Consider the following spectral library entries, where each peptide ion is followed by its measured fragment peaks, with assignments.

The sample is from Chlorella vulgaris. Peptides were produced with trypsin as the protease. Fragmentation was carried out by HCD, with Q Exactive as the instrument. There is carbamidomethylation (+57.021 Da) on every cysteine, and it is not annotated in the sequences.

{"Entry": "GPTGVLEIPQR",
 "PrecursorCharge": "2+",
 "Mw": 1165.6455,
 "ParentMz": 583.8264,
 "ions": {"101.071": [33, "immonium Q"],"102.055": [19, "immonium E"],"110.072": 16,"112.051": 16,"115.087": 58,"120.081": 100,"127.087": [76, "a2"],"129.102": 51,"130.086": 16,"131.082": 13,"136.062": 13,"136.076": 25,"141.102": 22,"143.118": 20,"147.113": 16,"155.081": [36, "b2"],"157.134": 13,"159.076": 15,"169.097": 34,"171.113": 19,"173.129": 14,"175.119": [47, "y1"],"177.102": 22,"181.097": 13,"183.150": 16,"184.073": 15,"185.128": 12,"187.071": 11,"187.144": 12,"191.118": 13,"197.128": 17,"199.107": 15,"201.124": 16,"204.135": 13,"214.118": 24,"215.139": 13,"226.118": 30,"238.118": [11, "b3-H2O"],"240.133": 20,"242.113": 24,"251.068": 17,"256.129": [13, "b3"],"268.166": 12,"295.140": [10, "b4-H2O"],"313.150": [10, "b4"],"323.208": 15,"351.204": 22,"383.203": [13, "y3-NH3"],"384.225": 21,"400.231": [38, "y3"],"513.314": [25, "y4"],"570.336": 44,"631.304": 10,"642.356": [30, "y5"],"663.379": 12,"755.441": [64, "y6"],"770.451": 33,"787.410": 18,"854.502": [13, "y7"],"869.514": 14,"911.529": [40, "y8"],"924.561": 31,"940.565": 18,"1012.581": [26, "y9"]}}
Assignment confidence: probable, 90%

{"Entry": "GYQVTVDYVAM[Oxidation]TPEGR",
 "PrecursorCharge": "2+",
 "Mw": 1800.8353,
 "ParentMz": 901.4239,
 "ions": {"101.071": [100, "immonium Q"],"110.071": 5,"120.081": 21,"129.102": 13,"136.075": [63, "immonium Y"],"147.112": 6,"173.129": [7, "VT-CO internal"],"175.119": [15, "y1"],"182.129": 5,"183.113": [16, "VT-H2O internal"],"193.097": [79, "a2"],"200.140": [19, "QV-CO internal"],"201.123": [15, "VT internal"],"212.104": 5,"221.092": [43, "b2"],"223.107": 16,"228.134": [7, "QV internal"],"232.140": [24, "y2"],"235.107": 6,"238.118": 13,"244.093": 5,"263.102": 7,"292.129": [16, "YQ internal"],"294.146": 5,"311.172": 13,"316.150": [7, "TVD internal"],"320.123": 6,"321.157": [5, "a3"],"349.150": [81, "b3"],"391.158": 4,"403.198": 16,"432.190": 4,"441.208": [6, "y4-NH3"],"448.219": [18, "b4"],"458.236": [50, "y4"],"486.234": 5,"504.250": 6,"514.222": 9,"531.253": [22, "b5-H2O"],"542.259": [6, "y5-NH3"],"549.265": [18, "b5"],"559.281": [32, "y5"],"630.321": [17, "b6-H2O"],"642.318": [5, "y6-CH4SO"],"706.319": [15, "y6"],"713.356": [30, "y7-CH4SO"],"777.358": [48, "y7"],"812.417": 17,"876.412": 30,"975.488": [35, "y9-CH4SO"],"1039.491": [33, "y9"],"1090.519": [62, "y10-CH4SO"],"1154.516": [62, "y10"],"1157.554": 5,"1189.577": [35, "y11-CH4SO"],"1253.577": [35, "y11"],"1290.626": [49, "y12-CH4SO"],"1292.610": 14,"1331.681": 4,"1354.637": [60, "y12"],"1389.682": 17,"1390.705": 11,"1453.701": [23, "y13"],"1454.678": 14}}
Assignment confidence: secure, 99%

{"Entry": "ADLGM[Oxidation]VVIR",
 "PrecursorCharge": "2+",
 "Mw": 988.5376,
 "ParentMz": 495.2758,
 "ions": {"101.071": 9,"102.056": 15,"112.112": 40,"115.087": 11,"120.081": 29,"127.087": 9,"129.102": 63,"130.086": 36,"131.082": 11,"136.076": 8,"141.066": 34,"143.118": 10,"147.113": 47,"155.082": 11,"158.092": [10, "y1-NH3"],"159.077": [27, "a2"],"169.134": 37,"171.113": 9,"173.128": 10,"175.119": [46, "y1"],"187.071": [33, "b2"],"197.129": 37,"199.108": 37,"200.140": 12,"201.124": 35,"205.064": 8,"218.150": 21,"227.102": 17,"229.118": 8,"254.150": 8,"260.197": 12,"271.177": [8, "y2-NH3"],"288.203": [18, "y2"],"289.185": 21,"326.171": 20,"328.151": 12,"348.156": 9,"370.246": [17, "y3-NH3"],"387.272": [31, "y3"],"402.244": [9, "y7^2"],"409.208": 21,"414.170": 11,"418.233": 13,"427.219": 20,"437.720": 12,"446.724": 22,"486.339": [48, "y4"],"531.289": 7,"556.277": 10,"565.298": 17,"569.378": [20, "y5-CH4SO"],"589.320": 10,"626.399": [100, "y6-CH4SO"],"633.376": [18, "y5"],"666.346": 33,"690.398": [78, "y6"],"703.327": 12,"739.482": [26, "y7-CH4SO"],"795.389": 15,"803.486": [12, "y7"],"837.405": 8,"852.413": 12,"854.505": [8, "y8-CH4SO"],"892.442": 20}}
Assignment confidence: secure, 99%

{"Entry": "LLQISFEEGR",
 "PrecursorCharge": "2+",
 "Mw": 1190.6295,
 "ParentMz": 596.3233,
 "ions": {"101.071": [55, "immonium Q"],"102.055": [17, "immonium E"],"110.072": 8,"120.081": [64, "immonium F"],"129.066": 11,"129.102": 35,"130.086": 12,"136.062": 8,"136.076": 27,"141.102": 8,"143.081": 8,"143.118": 11,"147.112": 20,"155.081": 8,"158.092": [10, "y1-NH3"],"171.113": 10,"173.128": [15, "IS-CO internal"],"175.119": [25, "y1"],"183.149": 15,"184.073": 35,"185.128": 9,"191.118": 9,"196.144": 8,"197.128": 19,"199.180": [69, "a2"],"201.123": [11, "IS internal"],"204.134": 17,"207.113": [14, "SF-CO internal"],"211.144": 14,"214.155": [19, "LQ-CO internal"],"227.175": [34, "b2"],"232.140": [26, "y2"],"235.107": [9, "SF internal"],"242.150": [29, "LQ internal"],"251.068": 43,"282.181": 11,"319.161": 17,"355.234": [32, "b3"],"361.182": [21, "y3"],"413.275": 13,"474.232": [27, "y8-H2O^2"],"487.862": 29,"488.197": 21,"488.532": 19,"490.225": [22, "y4"],"491.207": 10,"496.213": 23,"505.200": 8,"514.205": 43,"541.879": 15,"542.217": 18,"542.552": 11,"572.227": 10,"577.264": 13,"584.338": 8,"586.225": 9,"587.228": 18,"588.224": 23,"637.293": [24, "y5"],"724.325": [100, "y6"],"741.356": 9,"837.408": [68, "y7"],"948.440": [22, "y8-NH3"],"965.467": [51, "y8"]}}
Assignment confidence: secure, 99%